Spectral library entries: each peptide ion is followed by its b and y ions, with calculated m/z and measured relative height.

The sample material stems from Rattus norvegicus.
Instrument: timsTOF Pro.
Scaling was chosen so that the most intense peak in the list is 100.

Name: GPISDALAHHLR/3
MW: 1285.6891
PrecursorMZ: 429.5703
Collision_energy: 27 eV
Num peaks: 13
409.243 32 y7^2+
425.262 59 y3
466.757 39 y8^2+
510.273 72 y9^2+
562.321 45 y4
566.815 100 y10^2+
615.341 24 y11^2+
633.358 76 y5
746.442 40 y6
817.479 14 y7
862.442 35 b9
932.506 39 y8
1019.538 28 y9

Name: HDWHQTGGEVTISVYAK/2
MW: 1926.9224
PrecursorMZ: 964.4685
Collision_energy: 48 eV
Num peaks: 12
381.213 35 y3
439.172 58 b3
480.282 100 y4
567.314 68 y5
704.290 74 b5
781.445 74 y7
862.359 68 b7
1066.578 68 y10
1123.599 70 y11
1147.492 54 b10
1224.647 38 y12
1352.706 14 y13

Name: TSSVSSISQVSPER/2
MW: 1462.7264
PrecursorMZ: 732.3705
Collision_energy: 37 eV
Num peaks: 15
304.162 84 y2
375.187 83 b4
401.214 80 y3
462.219 34 b5
488.246 100 y4
549.251 59 b6
587.315 46 y5
662.336 21 b7
715.373 53 y6
802.405 44 y7
915.489 43 y8
976.495 56 b10
1002.521 60 y9
1089.553 36 y10
1188.622 23 y11

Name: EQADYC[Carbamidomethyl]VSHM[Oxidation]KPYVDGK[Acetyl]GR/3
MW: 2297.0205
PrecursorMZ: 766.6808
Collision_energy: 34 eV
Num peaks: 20
258.108 96 b2
444.173 44 b4
459.267 64 y4
467.243 73 y8^2+
574.294 82 y5
604.808 76 y10^2+
607.236 58 b5
673.338 68 y11^2+
673.363 43 y6
683.282 61 b11^2+
716.854 100 y12^2+
766.388 43 y13^2+
836.426 80 y7
846.403 66 y14^2+
866.335 48 b7
927.935 57 y15^2+
933.479 40 y8
985.448 48 y16^2+
1020.967 48 y17^2+
1061.574 49 y9

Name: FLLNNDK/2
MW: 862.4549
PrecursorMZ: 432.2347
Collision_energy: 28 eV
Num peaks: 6
374.244 45 b3
376.183 41 y3
488.287 74 b4
490.226 86 y4
603.310 61 y5
716.394 100 y6